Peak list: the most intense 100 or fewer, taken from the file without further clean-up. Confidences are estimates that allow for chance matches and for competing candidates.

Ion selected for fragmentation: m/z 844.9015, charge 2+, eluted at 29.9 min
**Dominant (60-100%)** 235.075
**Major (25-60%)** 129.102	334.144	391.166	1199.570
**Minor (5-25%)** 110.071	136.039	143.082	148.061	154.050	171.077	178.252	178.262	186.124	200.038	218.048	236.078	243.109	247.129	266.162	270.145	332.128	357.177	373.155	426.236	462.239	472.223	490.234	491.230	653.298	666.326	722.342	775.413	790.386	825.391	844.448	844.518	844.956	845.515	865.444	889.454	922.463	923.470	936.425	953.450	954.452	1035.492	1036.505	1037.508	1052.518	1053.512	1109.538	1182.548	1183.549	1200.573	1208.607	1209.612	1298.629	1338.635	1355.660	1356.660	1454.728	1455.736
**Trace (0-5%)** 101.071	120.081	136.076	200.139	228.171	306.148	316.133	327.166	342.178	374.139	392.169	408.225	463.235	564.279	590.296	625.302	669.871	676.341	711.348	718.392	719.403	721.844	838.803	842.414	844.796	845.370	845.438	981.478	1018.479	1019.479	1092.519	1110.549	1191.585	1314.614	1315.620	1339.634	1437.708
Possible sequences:
1. SM[+15.9949]VGVYNGKTFNQVE, 99%
PTMs: oxidation on M2; Molecular formula: C73H113N19O25S; Theoretical neutral mass: 1687.7876 Da; Source protein: Small ribosomal subunit protein uS19 (RPS15, P62841); Residues: 92-106; Taxon: Homo sapiens; Measured neutral mass: 1687.788 Da; Termini: one end was not made by the enzyme; Order not fixed by the main ion series: S1-M2, K9-N12
Identified fragments: 148.061 [y1 +E], 247.129 [y2 +V], 865.444 [y7], 922.463 [y8 +G], 1036.505 [y9 +N], 1199.570 [y10 +Y], 1298.629 [y11 +V], 1355.660 [y12 +G], 1454.728 [y13 +V], 235.075 [b2 +SM[+15.9949]], 334.144 [b3 +V], 391.166 [b4 +G], 490.234 [b5 +V], 653.298 [b6 +Y], 1314.614 [b12], 721.844 [b13²⁺ +Q], 357.177 [y3-H2O], 1019.479 [y9-NH3], 1338.635 [y12-NH3], 1437.708 [y13-NH3], 171.077 [b2-CH4SO], 270.145 [b3-CH4SO], 316.133 [b3-H2O], 327.166 [b4-CH4SO], 373.155 [b4-H2O], 426.236 [b5-CH4SO], 472.223 [b5-H2O], 1035.492 [b10-H2O], 306.148 [a3], 462.239 [a5], 625.302 [a6], 186.124 [internal GK], 243.109 [internal NQ], 342.178 [internal NQV], 101.071 [imm(Q)], 120.081 [imm(F)], 136.076 [imm(Y)], 236.078 [b2 M+1], 392.169 [b4 M+1], 722.342 [b13²⁺ M+1], 923.470 [y8 M+1], 1037.508 [y9 M+1], 1200.573 [y10 M+1], 1315.620 [b12 M+1], 1339.634 [y12-NH3 M+1], 1356.660 [y12 M+1], 1455.736 [y13 M+1]

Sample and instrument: Species of origin: Homo sapiens. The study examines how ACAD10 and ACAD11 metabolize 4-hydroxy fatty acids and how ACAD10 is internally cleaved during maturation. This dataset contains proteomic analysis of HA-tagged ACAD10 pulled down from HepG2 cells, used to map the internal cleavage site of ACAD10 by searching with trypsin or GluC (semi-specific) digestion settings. The sample: material: cell lysate affinity pull-down; extract: anti-HA pull-down. The proteins were cleaved with Glu-C. These are HCD spectra acquired on Orbitrap Fusion Lumos.